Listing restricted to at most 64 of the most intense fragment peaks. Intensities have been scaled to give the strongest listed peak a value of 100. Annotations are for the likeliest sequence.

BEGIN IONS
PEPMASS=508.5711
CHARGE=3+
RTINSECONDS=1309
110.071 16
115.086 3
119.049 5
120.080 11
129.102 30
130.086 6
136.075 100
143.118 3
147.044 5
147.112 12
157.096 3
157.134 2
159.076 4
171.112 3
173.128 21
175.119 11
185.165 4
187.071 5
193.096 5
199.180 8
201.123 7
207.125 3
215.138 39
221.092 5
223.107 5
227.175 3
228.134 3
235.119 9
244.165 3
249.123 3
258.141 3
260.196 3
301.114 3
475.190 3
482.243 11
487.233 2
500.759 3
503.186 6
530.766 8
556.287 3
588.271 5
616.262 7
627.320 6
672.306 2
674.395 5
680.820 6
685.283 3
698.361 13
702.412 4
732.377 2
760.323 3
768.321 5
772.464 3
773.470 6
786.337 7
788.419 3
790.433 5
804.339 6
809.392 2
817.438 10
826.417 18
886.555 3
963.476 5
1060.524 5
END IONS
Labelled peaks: 175.12 y1 +R | 556.29 y4 +AFY | 627.32 y5 +A | 698.36 y6 +A | 826.42 y7 +Q | 963.48 y8 +H | 482.24 y8²⁺ | 1060.52 y9 +P | 530.77 y9²⁺ | 680.82 y12²⁺ +GEN | 221.09 b2 +YG | 809.39 y7-NH3 | 672.31 y12-NH3²⁺ | 193.10 a2 | 159.08 GE-CO internal | 187.07 GE internal | 207.13 PH-CO internal | 235.12 PH internal | 301.11 GEN internal | 110.07 Imm-H | 120.08 Imm-F | 136.08 Imm-Y
Candidate sequences:
1. YGENPHQAAAFYR (confidence 99%)
PTMs: none | Chemical formula: C69H94N20O20 | Precursor error: -2.5 ppm | Cleavages seen: 9 of 12 | Precursor neutral mass: 1522.691 Da

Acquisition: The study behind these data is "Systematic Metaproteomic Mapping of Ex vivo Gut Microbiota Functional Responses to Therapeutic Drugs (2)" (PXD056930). Experimental condition: organism: human gut metagenome; material: feces (ex vivo cultured gut microbiota). The peptides result from digestion with trypsin. Run on Orbitrap Exploris 480, fragmented with HCD.